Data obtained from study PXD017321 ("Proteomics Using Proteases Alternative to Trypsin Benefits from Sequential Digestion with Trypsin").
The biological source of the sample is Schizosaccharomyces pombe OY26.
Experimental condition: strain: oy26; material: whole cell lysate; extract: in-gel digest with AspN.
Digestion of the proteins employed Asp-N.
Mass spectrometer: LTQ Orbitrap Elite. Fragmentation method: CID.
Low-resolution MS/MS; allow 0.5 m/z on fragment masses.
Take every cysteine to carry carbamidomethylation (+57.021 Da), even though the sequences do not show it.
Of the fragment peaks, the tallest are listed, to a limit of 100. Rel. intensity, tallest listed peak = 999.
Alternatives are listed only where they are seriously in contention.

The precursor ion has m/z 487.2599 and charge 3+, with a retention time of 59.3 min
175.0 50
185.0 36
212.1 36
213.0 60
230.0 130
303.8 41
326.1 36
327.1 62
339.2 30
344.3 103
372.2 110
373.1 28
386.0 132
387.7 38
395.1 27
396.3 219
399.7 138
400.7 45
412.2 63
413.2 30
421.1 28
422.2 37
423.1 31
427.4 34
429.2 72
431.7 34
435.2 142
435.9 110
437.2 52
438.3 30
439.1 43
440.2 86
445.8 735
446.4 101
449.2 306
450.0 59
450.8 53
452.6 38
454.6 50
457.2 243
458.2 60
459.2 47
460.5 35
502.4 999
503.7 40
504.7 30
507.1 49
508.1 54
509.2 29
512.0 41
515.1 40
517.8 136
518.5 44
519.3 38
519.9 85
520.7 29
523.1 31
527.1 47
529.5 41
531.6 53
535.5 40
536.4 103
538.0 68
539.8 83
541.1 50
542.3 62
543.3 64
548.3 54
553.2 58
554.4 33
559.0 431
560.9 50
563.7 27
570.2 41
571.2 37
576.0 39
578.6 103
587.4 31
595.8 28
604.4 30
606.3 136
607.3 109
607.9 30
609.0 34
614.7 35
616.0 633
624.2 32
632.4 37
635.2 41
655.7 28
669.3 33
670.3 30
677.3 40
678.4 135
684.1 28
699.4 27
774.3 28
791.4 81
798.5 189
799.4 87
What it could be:
* DNNLLVNAPHPQK [high, 99%]
PTMs: none | Chemical formula: C63H102N20O20 | Precursor mass error: -0.0 ppm | Source protein: Putative glycine dehydrogenase (decarboxylating), mitochondrial (gcv2, Q09785) | Position in protein: 967-979 | Organism: Schizosaccharomyces pombe | Measured neutral mass: 1458.758 Da | Residues the ladder does not order: P9-H10, P11-K13
Peaks accounted for: b2 = 230.0 | y3 = 372.2 | y3 M+1 = 373.1 | y7^2+ = 396.3 | b4-NH3 = 440.2 | y8^2+ = 445.8 | y12^3+ = 449.2 | b4 = 457.2 | b4 M+1 = 458.2 | y9^2+ = 502.4 | y10^2+ = 559.0 | b5 = 570.2 | y5 = 606.3 | y11^2+ = 616.0 | b6 = 669.3 | y6 = 677.3 | y7 = 791.4